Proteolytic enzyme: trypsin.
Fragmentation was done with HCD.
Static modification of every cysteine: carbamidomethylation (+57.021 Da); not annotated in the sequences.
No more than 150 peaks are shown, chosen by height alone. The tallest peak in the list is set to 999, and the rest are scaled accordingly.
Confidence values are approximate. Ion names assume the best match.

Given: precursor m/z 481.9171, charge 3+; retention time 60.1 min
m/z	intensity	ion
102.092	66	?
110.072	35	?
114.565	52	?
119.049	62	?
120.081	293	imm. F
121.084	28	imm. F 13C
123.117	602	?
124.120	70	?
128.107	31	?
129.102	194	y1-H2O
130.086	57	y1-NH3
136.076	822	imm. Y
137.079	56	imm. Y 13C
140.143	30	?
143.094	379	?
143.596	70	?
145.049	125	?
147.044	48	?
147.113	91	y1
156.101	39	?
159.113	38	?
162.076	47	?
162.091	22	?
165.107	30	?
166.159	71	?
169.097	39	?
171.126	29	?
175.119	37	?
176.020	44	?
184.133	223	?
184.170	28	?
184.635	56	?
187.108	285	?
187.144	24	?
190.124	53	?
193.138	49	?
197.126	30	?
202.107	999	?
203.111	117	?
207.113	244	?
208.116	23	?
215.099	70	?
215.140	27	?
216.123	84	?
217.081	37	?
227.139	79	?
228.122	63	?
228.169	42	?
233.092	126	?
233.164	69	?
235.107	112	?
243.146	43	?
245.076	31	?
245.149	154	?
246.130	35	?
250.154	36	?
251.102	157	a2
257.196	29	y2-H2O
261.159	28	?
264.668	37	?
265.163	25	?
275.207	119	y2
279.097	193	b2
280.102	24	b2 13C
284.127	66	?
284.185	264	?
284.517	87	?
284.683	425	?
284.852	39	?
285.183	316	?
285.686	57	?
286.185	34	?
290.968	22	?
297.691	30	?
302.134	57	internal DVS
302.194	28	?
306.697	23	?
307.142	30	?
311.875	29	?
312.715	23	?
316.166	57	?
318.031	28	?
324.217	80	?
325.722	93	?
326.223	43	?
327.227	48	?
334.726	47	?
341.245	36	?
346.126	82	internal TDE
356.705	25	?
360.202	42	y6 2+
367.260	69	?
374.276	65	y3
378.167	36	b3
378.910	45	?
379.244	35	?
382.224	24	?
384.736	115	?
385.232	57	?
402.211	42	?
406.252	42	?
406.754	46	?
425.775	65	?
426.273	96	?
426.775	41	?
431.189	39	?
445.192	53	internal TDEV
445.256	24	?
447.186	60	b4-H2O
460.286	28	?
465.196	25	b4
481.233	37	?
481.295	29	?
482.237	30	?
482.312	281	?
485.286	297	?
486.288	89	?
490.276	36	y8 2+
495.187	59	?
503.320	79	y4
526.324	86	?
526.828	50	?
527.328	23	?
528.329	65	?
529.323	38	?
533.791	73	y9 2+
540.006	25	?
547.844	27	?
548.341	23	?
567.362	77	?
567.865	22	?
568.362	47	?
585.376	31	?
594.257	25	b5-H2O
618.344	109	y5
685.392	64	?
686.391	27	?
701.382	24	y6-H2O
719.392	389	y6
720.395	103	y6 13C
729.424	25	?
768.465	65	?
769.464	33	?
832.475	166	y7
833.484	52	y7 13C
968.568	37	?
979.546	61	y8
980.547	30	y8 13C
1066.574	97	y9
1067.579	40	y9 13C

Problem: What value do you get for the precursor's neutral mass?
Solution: 1442.729 Da, calculated as (m/z − 1.00728) × 3.

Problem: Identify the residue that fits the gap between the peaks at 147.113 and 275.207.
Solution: A difference of 128.094 is observed; it matches lysine (K), residue mass 128.095.

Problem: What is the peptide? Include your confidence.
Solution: YDVSFITDEVKK
How sure: 99%
Next best: n/a

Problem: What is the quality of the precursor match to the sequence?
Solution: The theoretical m/z is 481.9170, which gives an error of +0.1 ppm.

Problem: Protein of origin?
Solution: Microsomal triglyceride transfer protein large subunit (Mttp, O08601), residues 511 to 522.